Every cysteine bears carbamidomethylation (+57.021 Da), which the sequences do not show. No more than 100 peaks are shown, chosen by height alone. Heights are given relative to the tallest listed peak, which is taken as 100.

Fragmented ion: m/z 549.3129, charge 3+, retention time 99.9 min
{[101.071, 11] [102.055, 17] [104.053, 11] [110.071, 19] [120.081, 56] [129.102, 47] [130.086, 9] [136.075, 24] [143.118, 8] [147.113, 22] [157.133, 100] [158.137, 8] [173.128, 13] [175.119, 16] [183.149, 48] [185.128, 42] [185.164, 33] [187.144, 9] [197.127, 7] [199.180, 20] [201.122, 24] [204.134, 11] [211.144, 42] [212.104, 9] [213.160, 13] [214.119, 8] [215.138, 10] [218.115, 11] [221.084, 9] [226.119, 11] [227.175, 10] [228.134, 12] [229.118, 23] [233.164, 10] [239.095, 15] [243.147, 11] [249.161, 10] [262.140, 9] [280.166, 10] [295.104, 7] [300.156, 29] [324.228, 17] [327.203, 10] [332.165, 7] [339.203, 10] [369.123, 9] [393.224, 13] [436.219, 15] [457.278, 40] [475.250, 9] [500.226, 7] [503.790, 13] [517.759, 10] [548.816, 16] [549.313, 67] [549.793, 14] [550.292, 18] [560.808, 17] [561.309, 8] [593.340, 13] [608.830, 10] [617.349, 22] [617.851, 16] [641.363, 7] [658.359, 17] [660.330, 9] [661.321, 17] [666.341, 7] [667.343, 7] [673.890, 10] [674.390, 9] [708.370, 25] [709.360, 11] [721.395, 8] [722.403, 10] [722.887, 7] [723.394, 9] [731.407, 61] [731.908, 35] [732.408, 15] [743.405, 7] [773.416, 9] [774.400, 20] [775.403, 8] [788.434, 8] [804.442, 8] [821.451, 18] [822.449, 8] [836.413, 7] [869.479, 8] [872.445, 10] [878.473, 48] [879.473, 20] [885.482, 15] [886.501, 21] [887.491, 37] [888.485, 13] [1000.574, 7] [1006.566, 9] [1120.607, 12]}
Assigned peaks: y1 (175.12) | y3 (393.22) | y5 (593.34) | y6 (708.37) | y7 (821.45) | y8 (878.47) | y9 (1006.57) | y9²⁺ (503.79) | y10 (1120.61) | y10²⁺ (560.81) | y11²⁺ (617.35) | y12²⁺ (673.89) | y13²⁺ (731.41) | b2 (185.13) | b3 (300.16) | y13-H2O²⁺ (722.40) | y13-NH3²⁺ (722.89) | a2 (157.13) | p³⁺ (549.31) | immonium F (120.08) | a2 isotope (158.14) | y10²⁺ isotope (561.31) | y11²⁺ isotope (617.85) | y12²⁺ isotope (674.39) | y13-NH3²⁺ isotope (723.39) | y13²⁺ isotope (731.91) | y13²⁺ 2nd isotope (732.41) | y7 isotope (822.45) | y8 isotope (879.47)
Possible peptides:
1. ALDILNKGIDSLAFR, 99%
Modifications: none
Formula: C74H124N20O22
Mass error: -1.8 ppm
Matched intensity: 41%
Backbone bonds with an ion: 11 of 14
Precursor neutral mass: 1644.917 Da

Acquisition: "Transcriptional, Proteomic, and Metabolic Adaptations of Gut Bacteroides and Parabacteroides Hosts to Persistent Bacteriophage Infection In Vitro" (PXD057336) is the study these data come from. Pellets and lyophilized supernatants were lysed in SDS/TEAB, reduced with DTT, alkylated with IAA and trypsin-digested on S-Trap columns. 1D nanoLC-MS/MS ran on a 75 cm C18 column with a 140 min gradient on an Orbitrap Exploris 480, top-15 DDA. Peptides were produced with trypsin as the protease. Mass spectrometer: Orbitrap Exploris 480. Fragmentation method: HCD.